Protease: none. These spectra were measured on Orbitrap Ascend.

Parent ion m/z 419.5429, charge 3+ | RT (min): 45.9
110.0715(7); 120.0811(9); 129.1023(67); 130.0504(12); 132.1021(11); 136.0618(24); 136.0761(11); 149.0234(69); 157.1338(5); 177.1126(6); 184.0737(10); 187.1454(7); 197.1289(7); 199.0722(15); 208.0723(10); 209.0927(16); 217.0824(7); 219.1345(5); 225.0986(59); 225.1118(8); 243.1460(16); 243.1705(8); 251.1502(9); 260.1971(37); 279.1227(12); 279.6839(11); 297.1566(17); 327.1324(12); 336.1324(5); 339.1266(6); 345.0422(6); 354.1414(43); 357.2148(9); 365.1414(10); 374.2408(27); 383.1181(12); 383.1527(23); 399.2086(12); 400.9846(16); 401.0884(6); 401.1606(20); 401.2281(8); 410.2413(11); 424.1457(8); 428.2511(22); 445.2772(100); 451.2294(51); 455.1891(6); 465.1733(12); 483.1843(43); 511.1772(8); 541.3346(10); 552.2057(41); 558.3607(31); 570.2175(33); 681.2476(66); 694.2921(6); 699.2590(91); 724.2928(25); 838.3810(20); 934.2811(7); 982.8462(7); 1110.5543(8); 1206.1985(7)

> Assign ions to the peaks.
132.1021: y1 +L, 260.1971: y2 +K, 374.2408: y3 +N, 445.2772: y4 +A, 558.3607: y5 +L, 279.6839: y5 2+, 225.0986: b2 +SH, 354.1414: b3 +E, 483.1843: b4 +E, 570.2175: b5 +S, 699.2590: b6 +E, 243.1705: y2-NH3, 357.2148: y3-NH3, 428.2511: y4-NH3, 541.3346: y5-NH3, 336.1324: b3-H2O, 465.1733: b4-H2O, 552.2057: b5-H2O, 681.2476: b6-H2O, 455.1891: a4, 199.0722: internal ES-H2O, 217.0824: internal ES, 243.1460: internal NK, 110.0715: imm H

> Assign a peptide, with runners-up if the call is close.
- SHEESELANKL (99%)

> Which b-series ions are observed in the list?
b2, b3, b4, b5 and b6.

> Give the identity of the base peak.
That's y4 at m/z 445.2772, in other words the last 4 residues (ANKL), charge 1+.